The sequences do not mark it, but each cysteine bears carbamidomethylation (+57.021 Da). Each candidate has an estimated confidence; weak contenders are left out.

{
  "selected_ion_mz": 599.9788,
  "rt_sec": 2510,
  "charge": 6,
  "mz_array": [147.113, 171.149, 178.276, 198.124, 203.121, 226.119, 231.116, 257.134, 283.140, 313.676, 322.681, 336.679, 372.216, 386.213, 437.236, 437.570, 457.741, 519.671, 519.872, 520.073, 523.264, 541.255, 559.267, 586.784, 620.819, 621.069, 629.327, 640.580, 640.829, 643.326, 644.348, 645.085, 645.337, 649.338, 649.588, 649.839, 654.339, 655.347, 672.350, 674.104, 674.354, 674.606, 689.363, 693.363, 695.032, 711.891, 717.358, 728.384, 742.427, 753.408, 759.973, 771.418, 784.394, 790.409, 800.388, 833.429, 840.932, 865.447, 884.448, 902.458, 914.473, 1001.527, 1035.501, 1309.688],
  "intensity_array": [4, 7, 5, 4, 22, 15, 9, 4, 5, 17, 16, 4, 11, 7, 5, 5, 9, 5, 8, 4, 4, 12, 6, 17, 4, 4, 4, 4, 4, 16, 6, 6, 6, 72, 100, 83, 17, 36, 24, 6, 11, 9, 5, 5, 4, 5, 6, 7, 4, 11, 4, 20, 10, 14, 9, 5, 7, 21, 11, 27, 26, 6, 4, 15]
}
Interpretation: EIRCIVMVPQWGTHQTVHLPGQLPQHEYLK
Assignment confidence: probable, 90%
Modified residues: only the fixed ones
Molecular formula: C162H252N46O43S2
Monoisotopic mass: 3593.8388 Da
Error: -2.7 ppm
Explained intensity: 37%
Backbone bonds with an ion: 12 of 29
Order not fixed by the main ion series: E1-C4, P9-Q10, G12-H18, P20-L23, P24-Q25, H26-L29
Annotation:
147.113	y1
283.140	internal-PGQ
336.679	b5++
386.213	b6++
437.236	y11+++
437.570	y11+++ 13C
457.741	y7++
541.255	b4-H2O
559.267	b4
654.339	b5-H2O
655.347	y11++
672.350	b5
689.363	y5
711.891	y12++
728.384	y19+++
753.408	b6-H2O
771.418	b6
790.409	y20+++
800.388	y6-NH3
865.447	y22+++
884.448	b7-H2O
902.458	b7
914.473	y7
1001.527	b8
1309.688	y11

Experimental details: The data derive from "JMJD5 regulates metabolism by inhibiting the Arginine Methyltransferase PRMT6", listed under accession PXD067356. Organisms in this study: Homo sapiens and Mus musculus. Sample conditions: genotype: JMJD5 catalytically dead mutant. Enzyme used for proteolysis: trypsin. Mass spectrometer Orbitrap Fusion Lumos, fragmentation HCD.